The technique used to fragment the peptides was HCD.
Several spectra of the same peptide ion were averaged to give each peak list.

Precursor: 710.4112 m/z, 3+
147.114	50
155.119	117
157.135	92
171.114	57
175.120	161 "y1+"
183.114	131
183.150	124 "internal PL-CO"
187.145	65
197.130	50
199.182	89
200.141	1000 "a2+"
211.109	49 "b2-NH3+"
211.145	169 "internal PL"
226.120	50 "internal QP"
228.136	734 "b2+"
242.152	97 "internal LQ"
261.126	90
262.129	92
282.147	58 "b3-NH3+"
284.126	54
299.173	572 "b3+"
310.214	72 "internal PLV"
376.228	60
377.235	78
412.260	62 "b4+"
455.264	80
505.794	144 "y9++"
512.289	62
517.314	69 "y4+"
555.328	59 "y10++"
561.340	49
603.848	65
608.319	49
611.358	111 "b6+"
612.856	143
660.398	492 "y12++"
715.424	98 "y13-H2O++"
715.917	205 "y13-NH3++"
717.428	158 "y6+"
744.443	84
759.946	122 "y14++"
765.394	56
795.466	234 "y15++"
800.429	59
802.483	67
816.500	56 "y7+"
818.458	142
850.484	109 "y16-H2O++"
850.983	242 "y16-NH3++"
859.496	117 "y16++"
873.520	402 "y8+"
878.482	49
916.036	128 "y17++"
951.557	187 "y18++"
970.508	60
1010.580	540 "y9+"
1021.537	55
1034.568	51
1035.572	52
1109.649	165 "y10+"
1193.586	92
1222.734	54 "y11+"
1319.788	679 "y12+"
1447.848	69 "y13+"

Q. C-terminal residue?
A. R = arginine.

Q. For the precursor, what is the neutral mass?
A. A neutral mass of 2128.212 Da follows from (m/z − 1.00728) × 3.

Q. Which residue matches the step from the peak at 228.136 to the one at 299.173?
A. Observed difference: 71.037. Matching residue: alanine (A). Residue mass: 71.037.

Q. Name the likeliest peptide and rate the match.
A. NIALQAAQPLVHGVSLTLQR
Conf.: 99%
Runners-up: none found

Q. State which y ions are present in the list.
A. y1, y4, y6, y7, y8, y9, y10, y11, y12, y13, y14, y15, y16, y17 and y18.

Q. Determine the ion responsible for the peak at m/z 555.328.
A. The peak at m/z 555.328 is assigned to y10++, which represents the last 10 residues (VHGVSLTLQR), charge 2+.